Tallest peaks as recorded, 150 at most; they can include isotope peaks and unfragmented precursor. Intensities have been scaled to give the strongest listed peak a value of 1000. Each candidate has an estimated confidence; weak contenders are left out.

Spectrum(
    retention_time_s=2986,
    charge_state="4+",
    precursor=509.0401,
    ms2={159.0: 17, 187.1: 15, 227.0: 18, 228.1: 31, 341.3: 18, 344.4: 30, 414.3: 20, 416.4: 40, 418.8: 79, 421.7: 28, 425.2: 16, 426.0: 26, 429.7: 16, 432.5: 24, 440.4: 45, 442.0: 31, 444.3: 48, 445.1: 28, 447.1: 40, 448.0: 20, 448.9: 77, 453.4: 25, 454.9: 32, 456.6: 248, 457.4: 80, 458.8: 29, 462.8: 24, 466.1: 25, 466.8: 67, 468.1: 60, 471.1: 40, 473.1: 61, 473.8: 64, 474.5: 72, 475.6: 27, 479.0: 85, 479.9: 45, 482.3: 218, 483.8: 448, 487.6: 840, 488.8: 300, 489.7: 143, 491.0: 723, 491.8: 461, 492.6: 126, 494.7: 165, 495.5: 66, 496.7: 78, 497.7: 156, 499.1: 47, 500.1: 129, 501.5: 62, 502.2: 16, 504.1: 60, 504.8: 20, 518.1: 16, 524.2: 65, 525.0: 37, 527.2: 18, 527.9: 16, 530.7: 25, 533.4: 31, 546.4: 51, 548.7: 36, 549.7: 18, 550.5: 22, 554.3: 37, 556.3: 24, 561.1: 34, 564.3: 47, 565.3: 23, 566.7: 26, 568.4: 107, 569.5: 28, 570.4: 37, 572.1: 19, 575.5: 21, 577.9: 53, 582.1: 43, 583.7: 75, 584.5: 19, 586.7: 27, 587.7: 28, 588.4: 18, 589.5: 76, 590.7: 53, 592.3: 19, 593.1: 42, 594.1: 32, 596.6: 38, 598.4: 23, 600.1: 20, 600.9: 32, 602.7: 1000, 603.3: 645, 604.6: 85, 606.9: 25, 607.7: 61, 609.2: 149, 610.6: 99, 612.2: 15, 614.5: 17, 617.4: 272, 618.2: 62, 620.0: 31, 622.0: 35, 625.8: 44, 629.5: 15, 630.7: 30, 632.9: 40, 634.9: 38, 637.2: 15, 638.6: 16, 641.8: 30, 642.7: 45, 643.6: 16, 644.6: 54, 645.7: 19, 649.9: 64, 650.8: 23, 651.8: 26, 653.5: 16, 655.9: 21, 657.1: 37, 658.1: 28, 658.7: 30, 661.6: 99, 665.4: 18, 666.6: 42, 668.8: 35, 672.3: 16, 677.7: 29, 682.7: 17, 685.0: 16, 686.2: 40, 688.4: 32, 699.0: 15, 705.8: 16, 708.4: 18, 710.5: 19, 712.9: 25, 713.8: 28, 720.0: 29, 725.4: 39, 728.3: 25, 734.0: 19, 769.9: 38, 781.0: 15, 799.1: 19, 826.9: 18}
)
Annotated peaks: 568.4 -> b6; 569.5 -> b6 isotope; 602.7 -> y6; 617.4 -> b12^2
Leading candidate: AVNLGLNHLDSVPTTLGALK
Reliability: very likely, 90%
Modified residues: none; Precursor error: -0.2 ppm; Matched intensity: 13%; Backbone bonds with an ion: 3 of 19; Precursor neutral mass: 2032.131 Da

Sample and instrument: Digestion was done with trypsin. Fragmentation technique: CID. The fragment scans are low resolution (about ±0.5 m/z).